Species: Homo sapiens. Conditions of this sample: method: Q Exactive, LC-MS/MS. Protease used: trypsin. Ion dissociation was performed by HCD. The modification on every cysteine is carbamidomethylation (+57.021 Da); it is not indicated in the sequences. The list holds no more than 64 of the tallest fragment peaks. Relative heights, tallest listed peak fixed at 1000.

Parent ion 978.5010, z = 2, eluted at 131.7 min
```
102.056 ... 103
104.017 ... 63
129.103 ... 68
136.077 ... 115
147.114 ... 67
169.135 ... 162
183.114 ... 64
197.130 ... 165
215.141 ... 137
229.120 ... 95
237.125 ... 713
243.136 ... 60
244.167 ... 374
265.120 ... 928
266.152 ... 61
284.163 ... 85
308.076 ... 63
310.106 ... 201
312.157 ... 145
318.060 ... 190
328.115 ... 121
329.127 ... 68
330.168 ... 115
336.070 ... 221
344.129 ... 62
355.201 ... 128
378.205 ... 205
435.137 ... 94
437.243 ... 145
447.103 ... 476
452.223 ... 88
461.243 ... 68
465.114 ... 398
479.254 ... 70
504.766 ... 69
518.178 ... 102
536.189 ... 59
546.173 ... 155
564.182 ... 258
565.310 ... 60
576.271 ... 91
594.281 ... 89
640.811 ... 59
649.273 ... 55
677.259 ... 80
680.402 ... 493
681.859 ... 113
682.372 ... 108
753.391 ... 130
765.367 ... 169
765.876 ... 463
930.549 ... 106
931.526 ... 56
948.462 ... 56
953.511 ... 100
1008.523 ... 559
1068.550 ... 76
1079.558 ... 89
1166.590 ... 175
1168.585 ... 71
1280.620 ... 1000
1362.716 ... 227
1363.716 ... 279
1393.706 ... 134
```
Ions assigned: 147.11 y1 +K | 244.17 y2 +P | 680.40 y6 | 1008.52 y9 +PCA | 504.77 y9++ | 1079.56 y10 +A | 1166.59 y11 +S | 1362.72 y13 +PV | 681.86 y13++ | 265.12 b2 +TY | 378.21 b3 +I | 479.25 b4 +T | 594.28 b5 +D | 129.10 y1-H2O | 355.20 y3-H2O | 461.24 b4-H2O | 576.27 b5-H2O | 237.13 a2 | 266.15 int APP | 284.16 int PVS | 312.16 int DPV | 329.13 int APC | 330.17 int ITD | 437.24 int PPLQ[Deamidated] | 136.08 immonium Y | 1363.72 y13 iso1
Candidate sequences:
1. TYITDPVSAPCAPPLQ[Deamidated]PK, near certain, 99%
Molecular formula: C88H138N20O28S
Explained intensity: 48%
Cleavages seen: 10 of 17
Organism: Homo sapiens
Order not fixed by the main ion series: T1-Y2, P6-V7, P10-A12, P13-Q16